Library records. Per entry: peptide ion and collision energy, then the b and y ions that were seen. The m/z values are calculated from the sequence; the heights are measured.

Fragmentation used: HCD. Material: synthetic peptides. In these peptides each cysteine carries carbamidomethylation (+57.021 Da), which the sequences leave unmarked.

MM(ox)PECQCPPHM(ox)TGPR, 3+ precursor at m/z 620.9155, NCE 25
279.083=2383 (b2)
454.724=300 (y8 2+)
598.769=79 (y10 2+)
678.784=627 (y11 2+)
743.305=156 (y12 2+)
791.832=10000 (y13 2+)
865.349=175 (y14 2+)
908.441=580 (y8)

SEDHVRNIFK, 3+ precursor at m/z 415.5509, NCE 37
147.113=10000 (y1)
217.082=5078 (b2)
261.158=316 (y4 2+)
294.181=5557 (y2)
332.109=388 (b3)
339.208=743 (y5 2+)
362.672=3840 (b6 2+)
388.742=801 (y6 2+)
407.265=196 (y3)
419.694=7124 (b7 2+)
457.272=3862 (y7 2+)
469.168=1294 (b4)
476.236=385 (b8 2+)
514.785=1487 (y8 2+)
521.308=490 (y4)
568.236=638 (b5)
579.307=493 (y9 2+)
677.409=2439 (y5)
724.337=1072 (b6)
776.478=3728 (y6)
838.380=3459 (b7)
913.537=294 (y7)
951.464=290 (b8)

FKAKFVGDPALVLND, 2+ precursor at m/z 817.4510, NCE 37
134.045=1184 (y1)
248.088=10000 (y2)
276.171=5308 (b2)
347.208=2825 (b3)
361.172=2908 (y3)
447.248=892 (b8 2+)
475.303=2295 (b4)
495.774=1791 (b9 2+)
531.293=7900 (b10 2+)
587.835=3564 (b11 2+)
622.371=1820 (b5)
721.440=3521 (b6)
778.461=1444 (b7)
893.488=7017 (b8)
1061.578=8931 (b10)
1174.662=6426 (b11)
1273.730=2007 (b12)